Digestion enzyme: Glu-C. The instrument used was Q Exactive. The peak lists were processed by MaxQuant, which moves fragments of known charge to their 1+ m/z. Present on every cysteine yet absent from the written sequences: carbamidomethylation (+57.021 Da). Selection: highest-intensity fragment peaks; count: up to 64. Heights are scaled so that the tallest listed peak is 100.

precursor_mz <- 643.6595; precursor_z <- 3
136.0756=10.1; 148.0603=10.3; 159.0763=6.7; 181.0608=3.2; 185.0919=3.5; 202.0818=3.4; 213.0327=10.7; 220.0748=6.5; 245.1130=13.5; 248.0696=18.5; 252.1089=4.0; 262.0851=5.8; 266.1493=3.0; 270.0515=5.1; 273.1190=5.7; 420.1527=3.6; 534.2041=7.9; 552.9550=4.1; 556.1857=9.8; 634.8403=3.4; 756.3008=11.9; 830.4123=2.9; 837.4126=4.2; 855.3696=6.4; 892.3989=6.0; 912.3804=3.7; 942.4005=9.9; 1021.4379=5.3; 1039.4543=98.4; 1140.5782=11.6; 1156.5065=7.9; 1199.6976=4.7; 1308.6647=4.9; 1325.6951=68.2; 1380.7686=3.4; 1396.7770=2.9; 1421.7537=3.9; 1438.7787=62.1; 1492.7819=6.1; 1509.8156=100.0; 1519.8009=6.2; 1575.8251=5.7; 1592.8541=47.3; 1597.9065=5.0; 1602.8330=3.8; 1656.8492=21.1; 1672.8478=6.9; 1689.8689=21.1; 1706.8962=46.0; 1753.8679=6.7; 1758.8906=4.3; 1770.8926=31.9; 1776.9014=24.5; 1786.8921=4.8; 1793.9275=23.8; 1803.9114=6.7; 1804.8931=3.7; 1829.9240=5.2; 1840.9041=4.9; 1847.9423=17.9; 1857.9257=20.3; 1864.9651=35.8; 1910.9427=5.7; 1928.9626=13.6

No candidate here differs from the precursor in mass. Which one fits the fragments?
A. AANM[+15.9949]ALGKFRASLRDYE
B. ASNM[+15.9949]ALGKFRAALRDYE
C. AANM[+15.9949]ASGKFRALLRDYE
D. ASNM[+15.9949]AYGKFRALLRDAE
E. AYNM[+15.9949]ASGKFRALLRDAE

Choose B, ASNM[+15.9949]ALGKFRAALRDYE.

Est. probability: 0.99
Annotation: 136.0756 [Imm-Y], 148.0603 [y1], 159.0763 [b2], 202.0818 [internal-SN], 262.0851 [internal-NM[+15.9949]], 273.1190 [b3], 420.1527 [b4], 552.9550 [y14(3+)], 634.8403 [y10(2+)], 837.4126 [y7], 1140.5782 [y9], 1308.6647 [y11-NH3], 1325.6951 [y11], 1421.7537 [y12-NH3], 1438.7787 [y12], 1492.7819 [y13-NH3], 1509.8156 [y13], 1592.8541 [y14-CH4SO], 1656.8492 [y14], 1706.8962 [y15-CH4SO], 1753.8679 [y15-NH3], 1770.8926 [y15], 1793.9275 [y16-CH4SO], 1840.9041 [y16-NH3], 1857.9257 [y16], 1928.9626 [precursor]